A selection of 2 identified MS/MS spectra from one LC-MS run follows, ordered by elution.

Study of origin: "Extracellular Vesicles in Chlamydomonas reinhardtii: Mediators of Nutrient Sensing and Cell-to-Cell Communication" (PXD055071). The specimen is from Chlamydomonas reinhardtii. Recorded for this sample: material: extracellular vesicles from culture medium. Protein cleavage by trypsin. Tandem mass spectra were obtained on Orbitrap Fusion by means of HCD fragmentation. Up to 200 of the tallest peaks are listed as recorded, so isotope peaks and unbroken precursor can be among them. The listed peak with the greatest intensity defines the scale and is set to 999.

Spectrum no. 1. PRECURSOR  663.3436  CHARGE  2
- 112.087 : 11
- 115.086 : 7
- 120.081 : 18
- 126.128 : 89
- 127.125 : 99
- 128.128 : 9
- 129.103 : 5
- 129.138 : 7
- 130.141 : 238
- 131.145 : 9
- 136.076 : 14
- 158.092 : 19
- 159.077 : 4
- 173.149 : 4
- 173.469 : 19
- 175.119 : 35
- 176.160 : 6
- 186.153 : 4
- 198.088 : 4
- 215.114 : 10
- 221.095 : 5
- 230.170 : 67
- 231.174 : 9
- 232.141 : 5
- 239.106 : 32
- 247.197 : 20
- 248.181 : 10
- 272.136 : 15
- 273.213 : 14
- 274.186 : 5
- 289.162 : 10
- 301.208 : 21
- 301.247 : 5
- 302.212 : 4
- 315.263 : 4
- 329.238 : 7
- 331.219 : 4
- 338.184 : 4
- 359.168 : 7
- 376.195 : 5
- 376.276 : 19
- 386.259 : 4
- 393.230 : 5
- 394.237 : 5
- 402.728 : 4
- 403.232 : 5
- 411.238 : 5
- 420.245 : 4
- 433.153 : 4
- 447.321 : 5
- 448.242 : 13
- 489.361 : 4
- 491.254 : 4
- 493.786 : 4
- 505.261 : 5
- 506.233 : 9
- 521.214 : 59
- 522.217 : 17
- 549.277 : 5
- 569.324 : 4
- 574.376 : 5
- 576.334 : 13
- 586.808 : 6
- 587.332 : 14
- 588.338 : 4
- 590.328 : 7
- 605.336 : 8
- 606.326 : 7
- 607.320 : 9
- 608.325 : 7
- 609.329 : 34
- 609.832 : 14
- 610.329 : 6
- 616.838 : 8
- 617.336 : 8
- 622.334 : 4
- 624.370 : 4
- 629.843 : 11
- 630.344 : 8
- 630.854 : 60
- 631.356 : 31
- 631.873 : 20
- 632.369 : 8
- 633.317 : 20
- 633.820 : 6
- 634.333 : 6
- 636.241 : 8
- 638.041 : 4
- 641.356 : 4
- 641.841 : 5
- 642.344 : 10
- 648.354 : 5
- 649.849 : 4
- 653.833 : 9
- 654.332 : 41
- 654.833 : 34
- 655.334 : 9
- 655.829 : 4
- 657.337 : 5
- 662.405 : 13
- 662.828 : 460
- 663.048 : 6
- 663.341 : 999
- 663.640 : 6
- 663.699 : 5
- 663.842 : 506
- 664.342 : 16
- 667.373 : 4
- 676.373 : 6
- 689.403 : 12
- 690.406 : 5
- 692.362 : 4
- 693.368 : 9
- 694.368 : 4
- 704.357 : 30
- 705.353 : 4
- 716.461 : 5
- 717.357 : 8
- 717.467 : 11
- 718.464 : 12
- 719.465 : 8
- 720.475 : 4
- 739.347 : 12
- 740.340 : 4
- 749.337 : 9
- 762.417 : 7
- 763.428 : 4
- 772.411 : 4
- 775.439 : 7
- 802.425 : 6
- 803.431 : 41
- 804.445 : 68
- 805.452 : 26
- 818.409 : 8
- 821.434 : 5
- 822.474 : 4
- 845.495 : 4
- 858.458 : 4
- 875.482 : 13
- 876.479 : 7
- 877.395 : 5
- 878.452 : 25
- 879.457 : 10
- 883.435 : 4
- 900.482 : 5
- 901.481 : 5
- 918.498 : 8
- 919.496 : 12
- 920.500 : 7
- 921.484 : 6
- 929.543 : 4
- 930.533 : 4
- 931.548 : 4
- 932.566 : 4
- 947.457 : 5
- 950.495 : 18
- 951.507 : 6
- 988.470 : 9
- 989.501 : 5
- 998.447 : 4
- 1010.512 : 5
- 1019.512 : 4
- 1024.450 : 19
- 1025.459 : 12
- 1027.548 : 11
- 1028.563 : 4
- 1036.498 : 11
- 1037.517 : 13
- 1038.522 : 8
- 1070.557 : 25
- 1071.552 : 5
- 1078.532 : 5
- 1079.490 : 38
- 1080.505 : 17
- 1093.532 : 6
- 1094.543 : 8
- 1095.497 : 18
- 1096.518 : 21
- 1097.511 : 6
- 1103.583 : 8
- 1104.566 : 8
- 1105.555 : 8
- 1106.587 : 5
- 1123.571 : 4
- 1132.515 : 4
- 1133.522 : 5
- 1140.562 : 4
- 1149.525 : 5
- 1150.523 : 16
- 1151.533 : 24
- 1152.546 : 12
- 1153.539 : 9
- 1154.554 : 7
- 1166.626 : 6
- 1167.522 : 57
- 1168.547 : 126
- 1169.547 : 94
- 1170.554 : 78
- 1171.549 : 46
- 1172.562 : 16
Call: (+229.16)-W(+31.99)GQAVFSGGR (strong, 90%)
Modifications: a TMT 6/10/11-plex tag on the N-terminus and dioxidation on W1; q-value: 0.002; Protein match: Vegetative cell wall protein gp1 (GP1, Q9FPQ6); Organism: Chlamydomonas reinhardtii; Neutral mass: 1324.673 Da
Fragment matches: 112.087 (R-17 immonium), 120.081 (F immonium), 126.128 (tag reporter), 127.125 (tag reporter), 128.128 (tag reporter), 129.138 (tag reporter), 130.141 (tag reporter), 131.145 (tag reporter), 158.092 (y1-17), 175.119 (y1), 215.114 (y2-17), 230.170 (tag ion), 231.174 (tag ion isotope), 232.141 (y2), 272.136 (y3-17), 289.162 (y3), 338.184 (y7-18^2), 359.168 (y4-17), 376.195 (y4), 420.245 (a1), 448.242 (b1), 505.261 (b2), 506.233 (y5-17), 622.334 (y6), 633.317 (b3), 654.332 (parent-18^2), 654.833 (parent-18^2 isotope), 655.334 (parent-18^2 2nd isotope), 655.829 (parent-18^2 3rd isotope), 663.341 (parent^2), 663.842 (parent^2 isotope), 664.342 (parent^2 2nd isotope), 693.368 (y7), 694.368 (y7 isotope), 704.357 (b4), 803.431 (b5), 821.434 (y8), 878.452 (y9), 879.457 (y9 isotope), 950.495 (b6), 1019.512 (b7-18), 1037.517 (b7), 1038.522 (b7 isotope), 1094.543 (b8)

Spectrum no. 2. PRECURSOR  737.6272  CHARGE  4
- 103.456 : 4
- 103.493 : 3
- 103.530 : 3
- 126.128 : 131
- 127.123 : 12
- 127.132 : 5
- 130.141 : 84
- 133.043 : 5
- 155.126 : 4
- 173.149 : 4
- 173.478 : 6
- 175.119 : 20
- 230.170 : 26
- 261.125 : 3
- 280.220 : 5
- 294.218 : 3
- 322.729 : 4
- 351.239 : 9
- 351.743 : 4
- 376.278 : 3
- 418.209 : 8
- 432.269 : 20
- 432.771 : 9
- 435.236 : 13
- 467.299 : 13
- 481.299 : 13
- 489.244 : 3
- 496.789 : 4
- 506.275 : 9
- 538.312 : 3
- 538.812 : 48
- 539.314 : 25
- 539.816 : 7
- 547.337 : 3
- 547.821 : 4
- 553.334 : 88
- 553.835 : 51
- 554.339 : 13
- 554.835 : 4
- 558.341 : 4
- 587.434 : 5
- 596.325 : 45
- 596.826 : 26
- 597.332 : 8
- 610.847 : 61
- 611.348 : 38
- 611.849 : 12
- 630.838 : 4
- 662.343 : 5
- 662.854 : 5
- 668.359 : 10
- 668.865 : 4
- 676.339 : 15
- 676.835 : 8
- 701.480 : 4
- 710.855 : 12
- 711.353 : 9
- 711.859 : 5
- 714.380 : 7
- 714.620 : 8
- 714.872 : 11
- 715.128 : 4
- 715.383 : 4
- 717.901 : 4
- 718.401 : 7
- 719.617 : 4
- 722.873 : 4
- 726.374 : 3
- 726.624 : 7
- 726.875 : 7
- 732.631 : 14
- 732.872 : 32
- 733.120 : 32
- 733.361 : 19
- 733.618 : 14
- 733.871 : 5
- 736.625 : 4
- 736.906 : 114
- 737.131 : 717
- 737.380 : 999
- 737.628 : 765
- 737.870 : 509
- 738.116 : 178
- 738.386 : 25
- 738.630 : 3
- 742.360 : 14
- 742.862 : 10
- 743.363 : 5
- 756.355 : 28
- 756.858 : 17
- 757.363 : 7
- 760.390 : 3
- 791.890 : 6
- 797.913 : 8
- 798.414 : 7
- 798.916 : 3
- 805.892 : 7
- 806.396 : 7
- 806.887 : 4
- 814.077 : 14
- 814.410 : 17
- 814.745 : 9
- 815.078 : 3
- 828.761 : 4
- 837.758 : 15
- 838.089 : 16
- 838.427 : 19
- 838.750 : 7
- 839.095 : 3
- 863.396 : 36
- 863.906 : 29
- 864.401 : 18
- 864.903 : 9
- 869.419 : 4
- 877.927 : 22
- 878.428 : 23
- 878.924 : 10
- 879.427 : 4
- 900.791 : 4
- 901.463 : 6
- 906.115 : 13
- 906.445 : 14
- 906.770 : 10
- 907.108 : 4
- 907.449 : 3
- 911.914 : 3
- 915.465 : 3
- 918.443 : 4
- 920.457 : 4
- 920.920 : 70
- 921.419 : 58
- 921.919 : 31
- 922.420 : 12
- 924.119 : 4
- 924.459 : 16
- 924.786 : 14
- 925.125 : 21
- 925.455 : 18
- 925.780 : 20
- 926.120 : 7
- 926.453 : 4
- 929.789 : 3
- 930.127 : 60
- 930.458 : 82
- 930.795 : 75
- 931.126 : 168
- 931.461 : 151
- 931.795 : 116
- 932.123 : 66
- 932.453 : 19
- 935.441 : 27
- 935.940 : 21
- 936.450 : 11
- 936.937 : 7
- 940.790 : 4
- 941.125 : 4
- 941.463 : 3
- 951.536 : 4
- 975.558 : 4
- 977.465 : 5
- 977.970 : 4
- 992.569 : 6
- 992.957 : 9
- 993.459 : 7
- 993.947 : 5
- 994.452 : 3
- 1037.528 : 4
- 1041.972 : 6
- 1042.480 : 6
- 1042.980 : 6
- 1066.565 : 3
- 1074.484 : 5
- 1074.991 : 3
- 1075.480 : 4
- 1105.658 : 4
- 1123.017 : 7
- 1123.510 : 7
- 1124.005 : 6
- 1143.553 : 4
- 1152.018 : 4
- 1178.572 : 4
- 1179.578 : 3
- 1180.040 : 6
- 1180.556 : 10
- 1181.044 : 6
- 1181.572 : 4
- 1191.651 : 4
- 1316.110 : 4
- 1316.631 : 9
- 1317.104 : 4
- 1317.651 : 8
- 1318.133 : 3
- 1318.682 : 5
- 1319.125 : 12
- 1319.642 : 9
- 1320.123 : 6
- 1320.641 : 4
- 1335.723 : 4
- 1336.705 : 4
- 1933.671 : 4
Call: (+229.16)-K(+229.16)GGPYDDC(+57.02)C(+57.02)VDDIEK(+229.16)APYR as its M+2 isotope (very strong, 99%)
Modifications: a TMT 6/10/11-plex tag on the N-terminus, a TMT 6/10/11-plex tag on K1, carbamidomethylation on C8, carbamidomethylation on C9 and a TMT 6/10/11-plex tag on K15; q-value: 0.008; Protein match: Pherophorin domain-containing protein (CHLRE_06g272250v5, A0A2K3DNE7); Organism: Chlamydomonas reinhardtii; Neutral mass: 2946.480 Da (M+2 peak)
Fragment matches: 126.128 (tag reporter), 127.123 (tag reporter), 127.132 (tag reporter), 130.141 (tag reporter), 133.043 (C(cam) immonium), 175.119 (y1), 230.170 (tag ion), 261.125 (internal-PY), 294.218 (b1^2), 322.729 (b2^2), 351.239 (b3^2), 351.743 (b3^2 isotope), 418.209 (y3-17), 432.269 (y5^2), 432.771 (y5^2 isotope), 435.236 (y3), 481.299 (b5^2), 489.244 (y4-17), 496.789 (y6^2), 506.275 (y4), 538.812 (b6^2), 539.314 (b6^2 isotope), 539.816 (b6^2 2nd isotope), 553.334 (y7^2), 553.835 (y7^2 isotope), 554.339 (y7^2 2nd isotope), 554.835 (y7^2 3rd isotope), 587.434 (b1), 596.325 (b7^2), 596.826 (b7^2 isotope), 597.332 (b7^2 2nd isotope), 610.847 (y8^2), 611.348 (y8^2 isotope), 611.849 (y8^2 2nd isotope), 668.359 (y9^2), 668.865 (y9^2 isotope), 676.339 (b8^2), 676.835 (b8^2 isotope), 701.480 (b3), 717.901 (y10^2), 718.401 (y10^2 isotope), 732.631 (parent-18^4), 732.872 (parent-17^4), 733.120 (parent-17^4 isotope), 737.131 (parent^4), 737.380 (parent^4 isotope), 737.628 (parent^4 2nd isotope), 756.355 (b9^2), 756.858 (b9^2 isotope), 757.363 (b9^2 2nd isotope), 797.913 (y11^2), 798.414 (y11^2 isotope), 798.916 (y11^2 2nd isotope), 805.892 (b10^2), 806.396 (b10^2 isotope), 814.077 (b15^3), 814.410 (b15^3 isotope), 814.745 (b15^3 2nd isotope), 815.078 (b15^3 3rd isotope), 837.758 (b16^3), 838.089 (b16^3 isotope), 838.427 (b16^3 2nd isotope), 863.396 (b11^2), 863.906 (b11^2 isotope), 864.401 (b11^2 2nd isotope), 864.903 (b11^2 3rd isotope), 869.419 (y12-17^2), 877.927 (y12^2), 878.428 (y12^2 isotope), 878.924 (y12^2 2nd isotope), 879.427 (y12^2 3rd isotope), 911.914 (b12-18^2), 920.920 (b12^2), 921.419 (b12^2 isotope), 921.919 (b12^2 2nd isotope), 922.420 (b12^2 3rd isotope), 924.459 (b18^3), 924.786 (b18^3 isotope), 925.125 (b18^3 2nd isotope), 925.455 (b18^3 3rd isotope), 935.441 (y13^2), 935.940 (y13^2 isotope), 936.450 (y13^2 2nd isotope), 975.558 (y6-17), 977.465 (b13^2), 977.970 (b13^2 isotope), 992.569 (y6), 992.957 (y14^2), 993.459 (y14^2 isotope), 1041.972 (b14^2), 1042.480 (b14^2 isotope), 1042.980 (b14^2 2nd isotope), 1074.484 (y15^2), 1074.991 (y15^2 isotope), 1105.658 (y7), 1123.017 (y16^2), 1123.510 (y16^2 isotope), 1124.005 (y16^2 2nd isotope), 1180.040 (y18^2), 1191.651 (b7), 1318.682 (y9-17), 1335.723 (y9)